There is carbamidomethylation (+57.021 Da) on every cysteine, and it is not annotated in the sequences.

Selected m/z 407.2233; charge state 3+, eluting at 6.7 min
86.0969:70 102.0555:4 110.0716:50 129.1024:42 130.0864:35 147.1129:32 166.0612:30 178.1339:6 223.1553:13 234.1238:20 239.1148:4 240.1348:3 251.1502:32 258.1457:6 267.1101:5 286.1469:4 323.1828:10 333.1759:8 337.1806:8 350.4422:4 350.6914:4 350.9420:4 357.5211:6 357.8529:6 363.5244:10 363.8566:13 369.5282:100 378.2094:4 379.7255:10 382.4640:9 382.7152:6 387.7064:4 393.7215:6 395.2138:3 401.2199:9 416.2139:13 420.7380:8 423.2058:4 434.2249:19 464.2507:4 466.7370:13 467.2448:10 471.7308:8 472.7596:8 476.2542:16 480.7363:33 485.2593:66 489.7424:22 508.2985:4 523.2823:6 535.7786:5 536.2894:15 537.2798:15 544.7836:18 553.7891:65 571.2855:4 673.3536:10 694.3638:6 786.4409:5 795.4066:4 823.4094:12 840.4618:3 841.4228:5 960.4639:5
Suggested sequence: IHERIHTGEK 50% / LHQ(+0.98)RIHTGEK 15% / IHQ(+0.98)RIHTGEK 15% / LHQ(+0.98)RLHTGEK 5%
Precursor neutral mass: 1218.648 Da
What each peak is, assuming the first: 86.0969 (imm L/I), 102.0555 (imm E), 110.0716 (imm H), 129.1024 (y1-H2O), 130.0864 (y1-NH3), 147.1129 (y1), 223.1553 (a2), 239.1148 (int HT), 251.1502 (b2), 258.1457 (y2-H2O), 267.1101 (int HE), 286.1469 (y5^2+), 333.1759 (y3), 369.5282 (y9^3+), 393.7215 (b6^2+), 401.2199 (precursor-H2O^3+), 416.2139 (y4-H2O), 420.7380 (y7^2+), 434.2249 (y4), 464.2507 (b8-NH3^2+), 472.7596 (b8^2+), 476.2542 (y8-H2O^2+), 485.2593 (y8^2+), 508.2985 (a4), 536.2894 (b4), 537.2798 (b9^2+), 544.7836 (y9-H2O^2+), 553.7891 (y9^2+), 571.2855 (y5), 786.4409 (b6), 840.4618 (y7)

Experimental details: This sample is of Homo sapiens origin. Experimental condition: strain: U2OS; treatment: untreated; time: 0 h; extract: His10-SUMO-2 conjugate purification (denaturing). The technique used to fragment the peptides was HCD.